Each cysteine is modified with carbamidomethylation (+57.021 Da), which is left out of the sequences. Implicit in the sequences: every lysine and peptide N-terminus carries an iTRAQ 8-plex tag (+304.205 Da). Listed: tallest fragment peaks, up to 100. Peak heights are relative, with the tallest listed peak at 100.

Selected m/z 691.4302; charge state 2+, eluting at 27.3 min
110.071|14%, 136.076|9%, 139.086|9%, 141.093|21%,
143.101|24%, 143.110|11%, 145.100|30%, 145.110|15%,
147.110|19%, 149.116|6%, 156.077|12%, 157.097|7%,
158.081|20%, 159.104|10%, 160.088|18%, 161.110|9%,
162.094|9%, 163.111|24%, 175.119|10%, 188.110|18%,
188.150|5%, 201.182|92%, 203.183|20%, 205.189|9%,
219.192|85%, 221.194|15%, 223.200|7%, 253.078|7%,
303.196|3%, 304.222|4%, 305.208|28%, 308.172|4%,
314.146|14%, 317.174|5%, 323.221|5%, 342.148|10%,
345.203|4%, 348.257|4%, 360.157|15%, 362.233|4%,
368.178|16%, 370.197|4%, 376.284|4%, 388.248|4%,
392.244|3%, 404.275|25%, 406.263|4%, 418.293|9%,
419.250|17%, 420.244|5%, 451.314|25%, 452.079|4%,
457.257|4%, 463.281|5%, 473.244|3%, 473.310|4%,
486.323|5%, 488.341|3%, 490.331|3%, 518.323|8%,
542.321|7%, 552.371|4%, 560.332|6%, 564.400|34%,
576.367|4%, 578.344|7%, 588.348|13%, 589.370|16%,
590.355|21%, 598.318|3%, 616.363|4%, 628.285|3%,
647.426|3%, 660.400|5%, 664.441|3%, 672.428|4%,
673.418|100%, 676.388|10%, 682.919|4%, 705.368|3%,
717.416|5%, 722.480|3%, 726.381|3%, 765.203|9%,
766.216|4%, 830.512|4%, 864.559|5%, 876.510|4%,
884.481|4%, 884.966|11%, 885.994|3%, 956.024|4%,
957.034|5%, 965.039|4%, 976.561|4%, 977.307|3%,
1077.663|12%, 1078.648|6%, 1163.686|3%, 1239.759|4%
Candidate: NVAAGITK (confidence 90%)
PTMs: only the fixed ones
Backbone bonds with an ion: 7 of 7
Residues whose order the peaks leave open: none
Ion assignments: y1 = 451.314; b1 = 419.250; b3 = 589.370; b2 = 518.323; b5 = 717.416; b4 = 660.400; y6 = 864.559; b6 = 830.512; y7-H2O++ = 473.310; y5-H2O++ = 388.248; precursor-NH3++ = 682.919; y2 = 552.371; y4 = 722.480; a2 = 490.331

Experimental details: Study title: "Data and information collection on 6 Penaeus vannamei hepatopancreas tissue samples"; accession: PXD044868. Species sampled: Penaeus vannamei. Recorded for this sample: material: hepatopancreas; treatment: white spot syndrome virus infection; time: 12 h post infection. The digesting enzyme was trypsin. Recorded on Q Exactive HF.